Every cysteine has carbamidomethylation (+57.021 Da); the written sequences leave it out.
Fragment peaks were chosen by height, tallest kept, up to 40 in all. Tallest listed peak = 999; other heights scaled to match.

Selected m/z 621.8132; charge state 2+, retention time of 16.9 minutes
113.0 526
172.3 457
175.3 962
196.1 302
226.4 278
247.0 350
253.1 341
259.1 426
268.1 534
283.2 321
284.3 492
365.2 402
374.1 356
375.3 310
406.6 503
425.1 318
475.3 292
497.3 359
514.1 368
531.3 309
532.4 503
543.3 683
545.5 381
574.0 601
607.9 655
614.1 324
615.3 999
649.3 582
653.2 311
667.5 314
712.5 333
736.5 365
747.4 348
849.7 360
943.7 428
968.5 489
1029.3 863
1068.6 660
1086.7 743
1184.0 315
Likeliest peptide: RGSPVTNPGSDR
Reliability: 0.90
Mods: none
Elemental formula: C49H83N19O19
Calculated monoisotopic mass: 1241.6113 Da
Share of listed intensity explained: 31%
Protein match: DNA-directed RNA polymerase subunit beta' (rpoC, Q9RVW0)
Stretches of unproven order: S3-V5, T6-N7, P8-D11
Annotation:
175.3 → y1
196.1 → b2-H2O
283.2 → b3-H2O
284.3 → b3-NH3
374.1 → y7++
497.3 → b5
531.3 → y5
712.5 → b7
1029.3 → y10
1068.6 → b11
1086.7 → y11

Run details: The sample was taken from Deinococcus radiodurans R1 = ATCC 13939 = DSM 20539. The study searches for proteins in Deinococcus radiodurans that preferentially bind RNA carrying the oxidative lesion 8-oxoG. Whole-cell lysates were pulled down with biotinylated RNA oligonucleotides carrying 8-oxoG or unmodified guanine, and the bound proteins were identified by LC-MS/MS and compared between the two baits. Conditions of this sample: strain: R1 (ATCC 13939); material: whole-cell lysate; genotype: wild type; treatment: 8-oxoG-modified RNA bait; medium: TGY; time: harvested at OD600 0.8; extract: RNA affinity pull-down eluate. enzyme=trypsin. Dissociation method: HCD. MS2 resolution: low (0.5 m/z tolerance).